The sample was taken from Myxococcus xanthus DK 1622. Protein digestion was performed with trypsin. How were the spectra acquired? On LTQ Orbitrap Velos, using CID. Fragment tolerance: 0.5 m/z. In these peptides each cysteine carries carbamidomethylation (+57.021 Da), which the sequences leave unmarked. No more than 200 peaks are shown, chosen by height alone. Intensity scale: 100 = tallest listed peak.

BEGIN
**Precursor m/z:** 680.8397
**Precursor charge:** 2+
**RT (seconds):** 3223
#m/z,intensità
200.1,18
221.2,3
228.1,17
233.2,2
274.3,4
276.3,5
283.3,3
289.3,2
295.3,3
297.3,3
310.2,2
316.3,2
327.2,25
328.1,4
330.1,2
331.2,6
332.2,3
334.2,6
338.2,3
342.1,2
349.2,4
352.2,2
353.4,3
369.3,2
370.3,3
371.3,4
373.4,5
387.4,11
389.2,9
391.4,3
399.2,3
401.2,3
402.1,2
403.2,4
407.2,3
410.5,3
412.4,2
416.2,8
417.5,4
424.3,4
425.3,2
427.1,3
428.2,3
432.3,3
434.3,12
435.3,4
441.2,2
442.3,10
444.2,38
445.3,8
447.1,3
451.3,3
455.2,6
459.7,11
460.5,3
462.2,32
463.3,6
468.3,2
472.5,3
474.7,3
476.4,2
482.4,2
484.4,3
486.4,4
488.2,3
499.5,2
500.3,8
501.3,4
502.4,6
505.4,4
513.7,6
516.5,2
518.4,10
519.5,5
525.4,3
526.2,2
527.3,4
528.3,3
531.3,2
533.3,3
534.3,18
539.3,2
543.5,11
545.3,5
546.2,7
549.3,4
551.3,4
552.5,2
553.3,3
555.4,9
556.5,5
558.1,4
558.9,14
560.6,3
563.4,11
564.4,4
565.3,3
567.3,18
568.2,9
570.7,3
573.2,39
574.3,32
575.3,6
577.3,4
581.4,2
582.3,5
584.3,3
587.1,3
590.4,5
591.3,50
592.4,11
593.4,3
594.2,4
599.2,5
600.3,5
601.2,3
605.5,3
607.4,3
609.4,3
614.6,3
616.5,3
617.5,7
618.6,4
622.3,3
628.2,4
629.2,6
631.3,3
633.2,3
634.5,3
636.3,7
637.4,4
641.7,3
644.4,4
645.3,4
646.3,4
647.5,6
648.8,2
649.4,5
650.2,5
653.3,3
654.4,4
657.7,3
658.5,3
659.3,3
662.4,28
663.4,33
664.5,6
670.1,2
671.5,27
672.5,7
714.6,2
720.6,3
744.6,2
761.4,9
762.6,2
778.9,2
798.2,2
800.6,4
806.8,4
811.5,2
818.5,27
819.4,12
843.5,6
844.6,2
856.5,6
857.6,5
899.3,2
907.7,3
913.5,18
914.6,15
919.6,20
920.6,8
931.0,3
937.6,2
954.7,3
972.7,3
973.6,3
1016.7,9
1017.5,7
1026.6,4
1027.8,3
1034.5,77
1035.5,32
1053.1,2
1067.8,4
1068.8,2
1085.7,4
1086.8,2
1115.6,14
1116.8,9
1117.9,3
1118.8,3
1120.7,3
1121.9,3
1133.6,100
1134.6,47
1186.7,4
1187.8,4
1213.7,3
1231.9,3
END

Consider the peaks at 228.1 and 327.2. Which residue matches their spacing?
gap=99.1; residue=valine (V); residue mass=99.1

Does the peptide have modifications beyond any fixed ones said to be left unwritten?
No.

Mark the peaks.
y2 +TR 276.3; y3 +L 389.2; y4 +E 518.4; y5 +E 647.5; y6 +N 761.4; y7 +G 818.5; y8 +T 919.6; y9 +D 1034.5; y10 +V 1133.6; y10²⁺ 567.3; b2 +NI 228.1; b3 +V 327.2; b4 +D 442.3; b8 843.5; b11 +ELT 1186.7; y10-H2O 1115.6; b3-NH3 310.2; b4-H2O 424.3; b6-H2O 582.3; a2 200.1; y4 13C 519.5; y6 13C 762.6; y7 13C 819.4; b8 13C 844.6; y8 13C 920.6; y9 13C 1035.5; y10-H2O 13C 1116.8; y10 13C 1134.6

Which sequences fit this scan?
NIVDTGNEELTR
Certainty: very strong, 99%

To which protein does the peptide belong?
PorV/PorQ family protein (MXAN_1424, Q1DCE2), residues 170 to 181.

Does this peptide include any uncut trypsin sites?
Missed sites: 0.